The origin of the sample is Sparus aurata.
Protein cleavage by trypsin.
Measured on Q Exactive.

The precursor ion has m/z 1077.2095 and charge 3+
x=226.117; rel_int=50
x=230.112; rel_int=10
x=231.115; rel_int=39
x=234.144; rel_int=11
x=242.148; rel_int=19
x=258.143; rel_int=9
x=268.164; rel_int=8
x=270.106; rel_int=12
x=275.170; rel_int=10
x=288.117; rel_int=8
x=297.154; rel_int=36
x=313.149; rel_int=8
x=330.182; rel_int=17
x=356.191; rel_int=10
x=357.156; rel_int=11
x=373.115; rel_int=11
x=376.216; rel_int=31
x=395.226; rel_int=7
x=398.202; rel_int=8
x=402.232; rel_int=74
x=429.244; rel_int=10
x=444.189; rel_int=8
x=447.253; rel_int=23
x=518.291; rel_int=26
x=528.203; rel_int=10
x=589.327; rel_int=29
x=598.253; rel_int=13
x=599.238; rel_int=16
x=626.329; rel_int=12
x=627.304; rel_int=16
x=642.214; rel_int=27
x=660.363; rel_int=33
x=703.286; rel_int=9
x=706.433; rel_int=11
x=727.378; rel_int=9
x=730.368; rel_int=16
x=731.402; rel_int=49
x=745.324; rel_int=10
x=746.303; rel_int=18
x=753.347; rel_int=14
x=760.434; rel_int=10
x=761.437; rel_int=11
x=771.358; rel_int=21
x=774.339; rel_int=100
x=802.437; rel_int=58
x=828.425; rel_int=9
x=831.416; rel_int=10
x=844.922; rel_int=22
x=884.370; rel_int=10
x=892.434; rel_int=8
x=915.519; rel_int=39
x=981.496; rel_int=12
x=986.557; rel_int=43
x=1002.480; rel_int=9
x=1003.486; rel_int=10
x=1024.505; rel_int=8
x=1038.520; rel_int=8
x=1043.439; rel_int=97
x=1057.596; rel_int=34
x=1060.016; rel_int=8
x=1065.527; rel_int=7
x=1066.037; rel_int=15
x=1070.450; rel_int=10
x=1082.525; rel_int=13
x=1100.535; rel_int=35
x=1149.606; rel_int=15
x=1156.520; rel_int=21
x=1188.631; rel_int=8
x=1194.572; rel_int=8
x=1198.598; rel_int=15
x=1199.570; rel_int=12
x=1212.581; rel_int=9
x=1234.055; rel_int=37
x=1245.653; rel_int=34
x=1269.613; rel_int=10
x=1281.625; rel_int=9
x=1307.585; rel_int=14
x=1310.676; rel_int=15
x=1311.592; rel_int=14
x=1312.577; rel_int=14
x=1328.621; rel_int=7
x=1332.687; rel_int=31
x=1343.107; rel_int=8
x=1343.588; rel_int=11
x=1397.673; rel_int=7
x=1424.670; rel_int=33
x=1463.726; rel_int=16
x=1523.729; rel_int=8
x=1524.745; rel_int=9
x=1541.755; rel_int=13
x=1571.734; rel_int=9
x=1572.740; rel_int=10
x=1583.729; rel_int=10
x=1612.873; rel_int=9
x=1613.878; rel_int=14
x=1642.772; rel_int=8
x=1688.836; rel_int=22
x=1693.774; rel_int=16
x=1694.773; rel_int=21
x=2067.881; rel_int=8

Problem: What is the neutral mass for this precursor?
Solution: It comes to 3228.607 Da, via (m/z − 1.00728) × 3.

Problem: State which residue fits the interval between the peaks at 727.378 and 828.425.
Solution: Measured gap 101.047 versus residue mass 101.048: a match to threonine (T).

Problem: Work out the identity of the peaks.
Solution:
- 802.44: y9
- 731.40: y8
- 986.56: y11
- 915.52: y10
- 231.12: b2
- 297.15: int(PAQ)
- 1100.54: b11
- 1057.60: y12
- 1245.65: y14
- 660.36: y7
- 1332.69: y15
- 376.22: y3
- 589.33: y6
- 518.29: y5
- 447.25: y4
- 1688.84: y18
- 844.92: y18(2+)
- 330.18: b3
- 1463.73: y16
- 627.30: int(PAQTTQ)
- 1310.68: b13
- 1066.04: y23(2+) M+1
- 1541.76: b16
- 1082.53: b11-18
- 626.33: b6
- 357.16: int(PQM)
- 429.24: y4-18
- 275.17: y2
- 828.43: b8
- 258.14: y2-17
- 727.38: b7
- 268.16: int(VPA)
- 313.15: int(SPQ)
- 1188.63: y13
- 398.20: int(PAQT)
- 444.19: int(SPQM)
- 1065.53: y23(2+)

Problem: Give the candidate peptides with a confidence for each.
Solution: MVVPAQTTQGSPIGSSPQMSGMAALAAAAAATQK
ID confidence: secure
Lower-ranked matches: none

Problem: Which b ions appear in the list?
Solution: b2, b3, b6, b7, b8, b11, b13 and b16.

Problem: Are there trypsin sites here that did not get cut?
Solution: Missed sites: 0.

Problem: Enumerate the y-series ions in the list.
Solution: y2, y3, y4, y5, y6, y7, y8, y9, y10, y11, y12, y13, y14, y15, y16, y18 and y23.

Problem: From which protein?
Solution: Host cell factor 1 (hcfc1a, A0A671W569), residues 518 to 551.